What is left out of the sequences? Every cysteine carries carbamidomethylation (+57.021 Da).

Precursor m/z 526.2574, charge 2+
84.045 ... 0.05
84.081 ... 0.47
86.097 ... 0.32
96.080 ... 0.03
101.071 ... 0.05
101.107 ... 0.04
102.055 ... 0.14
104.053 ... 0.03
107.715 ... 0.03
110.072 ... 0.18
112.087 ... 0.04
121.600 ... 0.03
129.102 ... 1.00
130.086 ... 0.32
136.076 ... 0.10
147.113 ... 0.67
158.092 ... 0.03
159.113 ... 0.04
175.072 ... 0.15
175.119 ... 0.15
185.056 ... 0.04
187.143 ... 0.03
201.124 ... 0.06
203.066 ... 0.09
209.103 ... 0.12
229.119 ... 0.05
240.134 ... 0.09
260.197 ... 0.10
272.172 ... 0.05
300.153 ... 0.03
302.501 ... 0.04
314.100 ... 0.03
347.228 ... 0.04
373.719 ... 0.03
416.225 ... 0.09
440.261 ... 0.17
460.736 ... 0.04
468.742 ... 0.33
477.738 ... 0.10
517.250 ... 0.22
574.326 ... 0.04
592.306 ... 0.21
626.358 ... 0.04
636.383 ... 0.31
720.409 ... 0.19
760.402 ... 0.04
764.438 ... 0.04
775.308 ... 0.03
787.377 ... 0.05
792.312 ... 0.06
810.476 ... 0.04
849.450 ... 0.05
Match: DSEKNMSIK, high
Monoisotopic mass: 1050.5016 Da | Mass error: -1.2 ppm | Explained intensity: 70% | Backbone bonds with an ion: 7 of 8 | Organism: Nasonia vitripennis | Measured neutral mass: 1050.500 Da
Annotation: imm. E-H2O (84.045); imm. K-NH3 (84.081); imm. L/I (86.097); imm. K (101.107); imm. E (102.055); imm. M (104.053); y1-H2O (129.102); y1-NH3 (130.086); y1 (147.113); a2 (175.072); b2-H2O (185.056); internal-SI (201.124); b2 (203.066); y2 (260.197); b3-H2O (314.100); y3 (347.228); y7-H2O 2+ (416.225); y8 2+ (468.742); precursor-H2O 2+ (517.250); y5 (592.306); y6 (720.409); b7 (792.312); y7 (849.450)

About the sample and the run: Organism: Nasonia vitripennis. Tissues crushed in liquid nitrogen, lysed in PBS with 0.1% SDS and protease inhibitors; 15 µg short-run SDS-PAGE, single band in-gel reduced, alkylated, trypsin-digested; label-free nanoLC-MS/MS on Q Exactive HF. Protein cleavage by trypsin. Data acquired on Q Exactive HF.